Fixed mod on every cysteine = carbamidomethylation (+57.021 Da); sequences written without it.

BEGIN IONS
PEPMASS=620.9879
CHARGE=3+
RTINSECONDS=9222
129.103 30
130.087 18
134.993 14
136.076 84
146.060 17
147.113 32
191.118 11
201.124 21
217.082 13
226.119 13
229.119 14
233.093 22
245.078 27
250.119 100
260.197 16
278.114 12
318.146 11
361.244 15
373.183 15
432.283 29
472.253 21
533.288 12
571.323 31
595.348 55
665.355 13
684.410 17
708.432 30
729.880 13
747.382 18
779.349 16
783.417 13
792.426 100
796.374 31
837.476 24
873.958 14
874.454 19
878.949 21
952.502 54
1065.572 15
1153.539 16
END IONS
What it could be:
- NYFRSQIDELYATIK (confidence 99%)
Modified residues: none; Precursor error: +0.1 ppm; Bond coverage: 11 of 14; Residues whose order the peaks leave open: F3-Q6
Assigned peaks:
147.113,y1
260.197,y2
361.244,y3
432.283,y4
595.348,y5
708.432,y6
837.476,y7
952.502,y8
1065.572,y9
792.426,y13^2+
873.958,y14^2+
278.114,b2
796.374,b6
1153.539,b9
129.103,y1-H2O
130.087,y1-NH3
783.417,y13-H2O^2+
779.349,b6-NH3
250.119,a2
201.124,internal-ID-CO
217.082,internal-DE-CO
229.119,internal-ID
245.078,internal-DE
136.076,Y immonium
874.454,y14^2+ 13C

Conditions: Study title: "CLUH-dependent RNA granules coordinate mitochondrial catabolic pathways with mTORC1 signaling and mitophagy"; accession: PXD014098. organism=Mus musculus. Sample details: material: primary hepatocytes; genotype: liver-specific Cluh knockout. Proteolytic enzyme: trypsin. Fragmentation by HCD; spectra measured on Q Exactive.